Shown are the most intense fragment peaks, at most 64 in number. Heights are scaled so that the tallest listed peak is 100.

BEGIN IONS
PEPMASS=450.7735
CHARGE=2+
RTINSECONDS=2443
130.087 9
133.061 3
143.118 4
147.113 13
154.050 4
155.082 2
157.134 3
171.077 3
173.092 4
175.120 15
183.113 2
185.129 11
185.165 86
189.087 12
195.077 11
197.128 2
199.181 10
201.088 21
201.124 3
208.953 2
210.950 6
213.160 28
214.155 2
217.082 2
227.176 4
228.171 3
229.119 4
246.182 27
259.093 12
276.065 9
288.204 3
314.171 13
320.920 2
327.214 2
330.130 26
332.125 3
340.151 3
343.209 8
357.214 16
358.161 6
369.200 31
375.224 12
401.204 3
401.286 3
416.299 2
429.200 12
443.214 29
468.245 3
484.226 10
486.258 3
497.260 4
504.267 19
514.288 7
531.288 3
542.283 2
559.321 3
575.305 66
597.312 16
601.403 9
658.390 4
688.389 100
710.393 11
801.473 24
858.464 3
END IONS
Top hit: VLIAEEVK
Confidence: 0.99
PTMs: none; Formula: C41H73N9O13; Theoretical neutral mass: 899.5328 Da; Precursor mass error: -0.4 ppm; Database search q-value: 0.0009; Source protein: Titin (Ttn, A2ASS6); Position in protein: 34791-34798; Organism: Mus musculus; Precursor neutral mass: 899.532 Da; Order taken from the database: none
Annotation:
147.11: y1
246.18: y2
375.22: y3
504.27: y4
575.31: y5
688.39: y6
801.47: y7
213.16: b2
130.09: y1-NH3
228.17: y2-H2O
357.21: y3-H2O
486.26: y4-H2O
185.17: a2
157.13: int(IA-CO)
173.09: int(AE-CO)
185.13: int(IA)
199.18: int(LI-CO)
201.09: int(AE)
201.12: int(EV-CO)
227.18: int(LI)
229.12: int(EV)
259.09: int(EE)
314.17: int(IAE)
330.13: int(AEE)
340.15: int(EEV-H2O)
358.16: int(EEV)
429.20: int(AEEV)
443.21: int(IAEE)

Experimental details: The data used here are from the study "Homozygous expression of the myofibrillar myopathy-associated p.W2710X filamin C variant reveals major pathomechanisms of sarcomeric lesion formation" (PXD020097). The sample comes from Mus musculus. Digestion was done with trypsin. MS instrument: Q Exactive.